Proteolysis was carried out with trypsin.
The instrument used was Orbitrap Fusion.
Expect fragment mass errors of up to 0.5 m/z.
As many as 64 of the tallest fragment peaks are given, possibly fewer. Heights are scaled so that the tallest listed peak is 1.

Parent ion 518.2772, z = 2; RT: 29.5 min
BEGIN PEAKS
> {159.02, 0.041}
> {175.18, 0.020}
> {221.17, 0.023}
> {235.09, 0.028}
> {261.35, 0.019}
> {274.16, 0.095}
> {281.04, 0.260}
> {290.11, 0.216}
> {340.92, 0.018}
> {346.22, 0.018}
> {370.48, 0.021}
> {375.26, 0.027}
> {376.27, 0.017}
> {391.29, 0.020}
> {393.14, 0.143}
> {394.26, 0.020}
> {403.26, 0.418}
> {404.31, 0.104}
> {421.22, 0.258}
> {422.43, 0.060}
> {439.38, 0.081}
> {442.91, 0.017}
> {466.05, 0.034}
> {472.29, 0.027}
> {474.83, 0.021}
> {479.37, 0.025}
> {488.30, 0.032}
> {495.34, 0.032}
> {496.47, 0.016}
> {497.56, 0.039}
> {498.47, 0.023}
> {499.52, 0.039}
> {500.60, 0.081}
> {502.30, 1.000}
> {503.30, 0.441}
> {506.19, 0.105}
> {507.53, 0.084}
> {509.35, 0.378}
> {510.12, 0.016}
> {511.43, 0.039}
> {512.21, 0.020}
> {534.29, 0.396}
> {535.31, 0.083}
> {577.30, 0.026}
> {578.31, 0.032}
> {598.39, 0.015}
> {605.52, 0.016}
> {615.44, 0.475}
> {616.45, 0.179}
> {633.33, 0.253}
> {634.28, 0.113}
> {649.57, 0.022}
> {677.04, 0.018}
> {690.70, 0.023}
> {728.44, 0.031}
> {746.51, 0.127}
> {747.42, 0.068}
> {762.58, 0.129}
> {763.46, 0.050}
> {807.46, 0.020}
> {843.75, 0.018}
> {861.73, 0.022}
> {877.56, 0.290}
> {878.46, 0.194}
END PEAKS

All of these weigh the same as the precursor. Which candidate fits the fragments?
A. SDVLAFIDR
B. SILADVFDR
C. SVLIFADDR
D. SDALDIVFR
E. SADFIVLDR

Chosen: E (SADFIVLDR).

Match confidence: 99%
Annotation: 175.18 is y1 | 290.11 is y2 | 403.26 is y3 | 502.30 is y4 | 615.44 is y5 | 762.58 is y6 | 877.56 is y7 | 439.38 is y7^2+ | 474.83 is y8^2+ | 159.02 is b2 | 274.16 is b3 | 421.22 is b4 | 534.29 is b5 | 633.33 is b6 | 746.51 is b7 | 728.44 is b7-H2O | 509.35 is prec-H2O^2+ | 404.31 is y3 iso1 | 503.30 is y4 iso1 | 535.31 is b5 iso1 | 616.45 is y5 iso1 | 634.28 is b6 iso1 | 747.42 is b7 iso1 | 763.46 is y6 iso1 | 878.46 is y7 iso1